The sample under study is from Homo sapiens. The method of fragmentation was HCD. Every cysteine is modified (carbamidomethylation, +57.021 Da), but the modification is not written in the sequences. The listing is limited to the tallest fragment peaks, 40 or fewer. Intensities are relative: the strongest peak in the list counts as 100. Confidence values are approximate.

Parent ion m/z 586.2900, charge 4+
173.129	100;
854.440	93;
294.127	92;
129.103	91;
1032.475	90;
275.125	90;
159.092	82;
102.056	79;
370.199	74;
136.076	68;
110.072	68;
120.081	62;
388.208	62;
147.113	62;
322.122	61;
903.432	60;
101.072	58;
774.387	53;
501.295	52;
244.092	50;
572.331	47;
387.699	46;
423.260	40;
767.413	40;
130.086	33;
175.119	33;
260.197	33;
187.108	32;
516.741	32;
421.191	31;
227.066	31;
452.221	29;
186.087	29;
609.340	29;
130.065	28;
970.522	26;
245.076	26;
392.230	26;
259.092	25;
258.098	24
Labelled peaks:
y1	147.113
y2	260.197
y3	423.260
y4	609.340
y6	767.413
y7	854.440
b2	275.125
b3	388.208
b4	501.295
b5	572.331
b7	774.387
b7^2	387.699
b8	903.432
b8^2	452.221
b9	1032.475
b9^2	516.741
y1-H2O	129.103
y1-NH3	130.086
b3-H2O	370.199
VS internal	187.108
DE-H2O internal	227.066
QD internal	244.092
DE internal	245.076
EE internal	259.092
Imm-Q	101.072
Imm-E	102.056
Imm-H	110.072
Imm-Y	136.076
Imm-W	159.092
Possible sequences:
  HHLLASDEEIQDVSGTWYLK with an M+1 precursor, toss-up, 60%
  HHLLASDEEIQ[Deamidated]DVSGTWYLK, long shot, 25%
Either deamidation, or the instrument picked a heavier isotope.
Precursor neutral mass: 2341.131 Da (M+1 peak)